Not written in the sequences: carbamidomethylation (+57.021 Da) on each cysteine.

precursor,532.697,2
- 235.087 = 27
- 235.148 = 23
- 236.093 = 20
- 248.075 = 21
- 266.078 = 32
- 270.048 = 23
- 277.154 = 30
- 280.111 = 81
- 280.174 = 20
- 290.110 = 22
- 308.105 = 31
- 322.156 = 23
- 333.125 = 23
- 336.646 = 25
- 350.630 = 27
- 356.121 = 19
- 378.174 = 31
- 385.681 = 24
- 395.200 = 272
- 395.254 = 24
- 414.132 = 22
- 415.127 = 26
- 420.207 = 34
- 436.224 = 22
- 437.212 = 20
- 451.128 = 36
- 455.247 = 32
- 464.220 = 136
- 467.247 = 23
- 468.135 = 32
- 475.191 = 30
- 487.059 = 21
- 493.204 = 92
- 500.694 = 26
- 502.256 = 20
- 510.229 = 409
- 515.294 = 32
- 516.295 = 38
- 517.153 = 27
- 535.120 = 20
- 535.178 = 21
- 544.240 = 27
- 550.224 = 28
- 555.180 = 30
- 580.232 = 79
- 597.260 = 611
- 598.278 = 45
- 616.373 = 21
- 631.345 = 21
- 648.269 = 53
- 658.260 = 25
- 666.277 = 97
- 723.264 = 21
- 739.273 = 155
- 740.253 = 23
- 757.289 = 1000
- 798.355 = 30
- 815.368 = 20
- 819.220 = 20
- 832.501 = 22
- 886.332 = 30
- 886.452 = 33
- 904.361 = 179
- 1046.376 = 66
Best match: CFCSDGYR, 99%
Modifications: only the fixed ones
Monoisotopic mass: 1063.3852 Da
Precursor neutral mass: 1063.379 Da
Assignments: 757.289 (y6), 597.260 (y5), 510.229 (y4), 395.200 (y3), 904.361 (y7), 739.273 (y6-H2O), 493.204 (y4-NH3), 280.111 (a2), 580.232 (y5-NH3), 468.135 (b3), 378.174 (y3-NH3), 308.105 (b2)

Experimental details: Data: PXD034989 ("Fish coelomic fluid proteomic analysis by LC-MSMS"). Enzyme used for proteolysis: trypsin. The instrument in this experiment was timsTOF Pro.